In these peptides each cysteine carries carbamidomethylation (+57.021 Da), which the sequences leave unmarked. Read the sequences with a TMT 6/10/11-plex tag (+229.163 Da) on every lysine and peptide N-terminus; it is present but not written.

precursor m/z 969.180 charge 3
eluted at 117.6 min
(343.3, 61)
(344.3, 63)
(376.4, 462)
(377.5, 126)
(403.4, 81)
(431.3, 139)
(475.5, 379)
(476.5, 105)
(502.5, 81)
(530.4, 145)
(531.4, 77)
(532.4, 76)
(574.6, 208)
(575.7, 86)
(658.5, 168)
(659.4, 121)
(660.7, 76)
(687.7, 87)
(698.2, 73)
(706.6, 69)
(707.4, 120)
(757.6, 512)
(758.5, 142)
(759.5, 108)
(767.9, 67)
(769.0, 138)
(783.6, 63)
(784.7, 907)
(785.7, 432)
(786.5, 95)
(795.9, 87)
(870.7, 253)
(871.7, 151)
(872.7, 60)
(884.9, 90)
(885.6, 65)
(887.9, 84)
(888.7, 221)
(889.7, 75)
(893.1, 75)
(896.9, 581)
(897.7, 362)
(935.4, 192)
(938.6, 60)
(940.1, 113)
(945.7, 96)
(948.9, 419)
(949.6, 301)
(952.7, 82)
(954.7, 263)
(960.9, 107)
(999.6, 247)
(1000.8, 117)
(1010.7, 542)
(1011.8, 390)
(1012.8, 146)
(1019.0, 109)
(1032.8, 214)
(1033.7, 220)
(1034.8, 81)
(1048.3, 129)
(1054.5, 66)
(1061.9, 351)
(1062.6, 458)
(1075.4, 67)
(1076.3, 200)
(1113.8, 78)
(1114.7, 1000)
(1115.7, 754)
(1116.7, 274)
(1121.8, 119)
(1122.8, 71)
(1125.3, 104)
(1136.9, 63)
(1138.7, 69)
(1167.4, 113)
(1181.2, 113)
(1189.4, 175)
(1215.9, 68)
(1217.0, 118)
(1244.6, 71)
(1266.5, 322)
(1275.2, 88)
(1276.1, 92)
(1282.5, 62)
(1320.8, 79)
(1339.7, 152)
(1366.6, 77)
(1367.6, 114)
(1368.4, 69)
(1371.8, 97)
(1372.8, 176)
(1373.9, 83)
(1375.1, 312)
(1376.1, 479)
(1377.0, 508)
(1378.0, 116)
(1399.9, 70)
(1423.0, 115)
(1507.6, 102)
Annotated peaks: 376.4 = y1; 475.5 = y2; 574.6 = y3; 687.7 = y4; 784.7 = y5; 1032.8 = y7; 1320.8 = y9; 767.9 = y11(2+); 896.9 = y13(2+); 1075.4 = y16(2+); 344.3 = b2; 431.3 = b3; 530.4 = b4; 658.5 = b5; 757.6 = b6; 870.7 = b7; 999.6 = b8; 1114.7 = b9; 1371.8 = b11; 1061.9 = b17(2+); 403.4 = a3; 377.5 = y1 M+1; 476.5 = y2 M+1; 575.7 = y3 M+1; 758.5 = b6 M+1; 785.7 = y5 M+1; 871.7 = b7 M+1; 1000.8 = b8 M+1; 1115.7 = b9 M+1
Putative peptide: GGSVQVLEDQELTCQPEPLVVK with a sodium ion in place of a proton (+21.982 Da) (unlocalised) (confidence 0.90)

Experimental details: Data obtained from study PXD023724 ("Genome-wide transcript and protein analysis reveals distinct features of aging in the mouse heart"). The sample under study is from Mus musculus. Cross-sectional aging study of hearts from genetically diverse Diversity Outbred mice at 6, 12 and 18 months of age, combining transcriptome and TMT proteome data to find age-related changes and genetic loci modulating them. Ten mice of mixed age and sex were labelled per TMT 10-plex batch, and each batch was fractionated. Recorded for this sample: strain: Diversity Outbred; material: heart; mixed in run: 10 mice of ages 6, 12 and 18 months, both sexes. Protein digestion was performed with trypsin. Recorded with CID fragmentation (instrument: Orbitrap Fusion). Fragment masses are of low resolution, good to about 0.5 m/z.